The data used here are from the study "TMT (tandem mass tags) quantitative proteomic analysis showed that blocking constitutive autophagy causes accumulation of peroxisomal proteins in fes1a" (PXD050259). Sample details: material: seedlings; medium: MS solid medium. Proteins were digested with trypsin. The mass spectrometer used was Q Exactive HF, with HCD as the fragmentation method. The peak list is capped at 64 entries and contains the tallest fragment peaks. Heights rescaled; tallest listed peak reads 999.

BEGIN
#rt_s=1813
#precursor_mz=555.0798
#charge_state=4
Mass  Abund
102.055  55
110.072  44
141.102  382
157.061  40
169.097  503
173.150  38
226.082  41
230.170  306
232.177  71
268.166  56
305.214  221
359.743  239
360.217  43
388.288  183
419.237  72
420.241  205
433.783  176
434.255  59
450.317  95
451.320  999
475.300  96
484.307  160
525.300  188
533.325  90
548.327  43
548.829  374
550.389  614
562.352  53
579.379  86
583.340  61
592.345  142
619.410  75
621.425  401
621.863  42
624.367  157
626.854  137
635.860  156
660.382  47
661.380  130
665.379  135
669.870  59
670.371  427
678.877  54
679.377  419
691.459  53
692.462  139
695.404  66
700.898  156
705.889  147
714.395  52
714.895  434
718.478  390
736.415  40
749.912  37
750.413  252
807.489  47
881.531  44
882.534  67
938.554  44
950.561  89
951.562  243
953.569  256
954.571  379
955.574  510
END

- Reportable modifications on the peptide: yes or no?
  Yes. What should be reported: a TMTpro tag on the N-terminus, a TMTpro tag on K2 and a TMTpro tag on K13.

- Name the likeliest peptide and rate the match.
  [TMTpro]-EK[TMTpro]TESSSAAPAVK[TMTpro]
Confidence: high, 99%

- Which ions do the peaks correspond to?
  - y1, 451.320
- y2, 550.389
- AP internal, 169.097
- b8^2, 714.895
- b7-H2O^2, 670.371
- b7^2, 679.377
- y3, 621.425
- y4, 718.478
- AP-CO internal, 141.102
- b4^2, 548.829
- b9^2, 750.413
- y4^2, 359.743
- cleaved tag, 305.214
- b2^2, 433.783
- b3^2, 484.307
- b6^2, 635.860
- b8-H2O^2, 705.889
- b5^2, 592.345
- b6-H2O^2, 626.854
- b3-H2O^2, 475.300
- b5-H2O^2, 583.340
- b1, 434.255
- PAV internal, 268.166
- imm. E, 102.055